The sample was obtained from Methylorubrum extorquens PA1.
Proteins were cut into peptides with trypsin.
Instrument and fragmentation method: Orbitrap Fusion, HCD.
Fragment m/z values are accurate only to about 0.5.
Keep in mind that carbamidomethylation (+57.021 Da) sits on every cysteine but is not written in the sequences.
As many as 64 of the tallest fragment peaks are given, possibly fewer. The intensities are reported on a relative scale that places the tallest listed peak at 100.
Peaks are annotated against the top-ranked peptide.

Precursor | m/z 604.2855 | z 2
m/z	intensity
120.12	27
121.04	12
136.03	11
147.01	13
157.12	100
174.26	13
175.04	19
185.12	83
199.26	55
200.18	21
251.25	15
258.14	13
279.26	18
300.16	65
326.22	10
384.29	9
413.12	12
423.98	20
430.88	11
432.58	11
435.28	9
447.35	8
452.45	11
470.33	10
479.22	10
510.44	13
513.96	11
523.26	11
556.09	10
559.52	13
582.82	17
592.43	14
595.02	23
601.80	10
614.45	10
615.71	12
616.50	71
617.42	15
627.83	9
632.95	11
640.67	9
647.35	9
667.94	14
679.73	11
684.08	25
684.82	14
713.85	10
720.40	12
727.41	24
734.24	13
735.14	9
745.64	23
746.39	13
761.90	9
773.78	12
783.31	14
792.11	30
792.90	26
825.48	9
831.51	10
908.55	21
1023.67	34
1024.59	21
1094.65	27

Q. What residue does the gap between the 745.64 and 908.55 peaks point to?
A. Gap 162.91: tyrosine (Y), residue mass 163.06.

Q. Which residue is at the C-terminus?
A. Residue: lysine (K).

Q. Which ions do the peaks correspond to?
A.
y_4	559.52
y_5 +G	616.50
y_6 +E	745.64
y_7 +Y	908.55
y_8 +D	1023.67
y_9 +A	1094.65
b_2 +LA	185.12
b_3 +D	300.16
b_5 +YE	592.43
b_7 +GP	746.39
a_2	157.12
a_4	435.28
immonium Y	136.03
y_5 isotope	617.42
y_8 isotope	1024.59

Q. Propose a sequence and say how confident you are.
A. LADYEGPWEK (almost certain)

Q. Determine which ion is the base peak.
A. m/z 157.12 is identified as a_2, representing the first 2 residues (LA), charge 1+, minus CO.

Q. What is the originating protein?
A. Glutamate--cysteine ligase (KEC54_04505, A0AAX3WH24), residues 436 to 445 (other genes whose proteins hold it: 2).

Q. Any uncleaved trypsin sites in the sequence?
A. Zero missed sites.

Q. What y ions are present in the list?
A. y4, y5, y6, y7, y8 and y9.